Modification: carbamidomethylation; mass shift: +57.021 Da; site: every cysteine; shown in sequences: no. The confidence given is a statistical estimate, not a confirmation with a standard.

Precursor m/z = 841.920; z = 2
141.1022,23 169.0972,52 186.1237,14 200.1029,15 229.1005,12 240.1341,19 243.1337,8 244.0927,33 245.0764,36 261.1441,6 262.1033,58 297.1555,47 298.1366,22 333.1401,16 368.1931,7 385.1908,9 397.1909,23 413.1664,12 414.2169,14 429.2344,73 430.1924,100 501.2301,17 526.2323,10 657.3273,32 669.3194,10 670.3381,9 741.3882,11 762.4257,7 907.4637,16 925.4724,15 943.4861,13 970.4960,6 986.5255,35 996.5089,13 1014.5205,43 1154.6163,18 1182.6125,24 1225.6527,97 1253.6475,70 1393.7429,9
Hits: {"IREEAAATTAPAAPAQS[+27.9949]": "tentative"}
Neutral mass: 1681.825 Da
What each peak is:
* 262.1033 = y2
* 333.1401 = y3
* 430.1924 = y4
* 501.2301 = y5
* 669.3194 = y7
* 741.3882 = b7
* 943.4861 = b9
* 1014.5205 = b10
* 1182.6125 = b12
* 1253.6475 = b13
* 244.0927 = y2-H2O
* 245.0764 = y2-NH3
* 413.1664 = y4-NH3
* 925.4724 = b9-H2O
* 996.5089 = b10-H2O
* 986.5255 = a10
* 1154.6163 = a12
* 1225.6527 = a13
* 141.1022 = internal AP-CO
* 169.0972 = internal AP
* 200.1029 = internal AQ
* 240.1341 = internal APA
* 297.1555 = internal PAQ
* 368.1931 = internal APAQ

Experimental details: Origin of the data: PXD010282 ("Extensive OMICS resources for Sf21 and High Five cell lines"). Species listed for the study: Spodoptera frugiperda and Trichoplusia ni. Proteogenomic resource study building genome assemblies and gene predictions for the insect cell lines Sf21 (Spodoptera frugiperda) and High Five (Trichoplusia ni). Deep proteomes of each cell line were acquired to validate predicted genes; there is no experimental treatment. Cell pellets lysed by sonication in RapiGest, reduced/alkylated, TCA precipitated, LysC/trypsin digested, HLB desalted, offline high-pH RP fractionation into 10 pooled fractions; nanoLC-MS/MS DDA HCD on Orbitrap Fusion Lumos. The sample: strain: Sf21; material: cells; extract: tryptic peptides, high pH reversed-phase prefractionated; method: MaxQuant Andromeda peak list, HCD FTMS. Digestion: trypsin. Note that fragments of known charge are reported as if singly charged.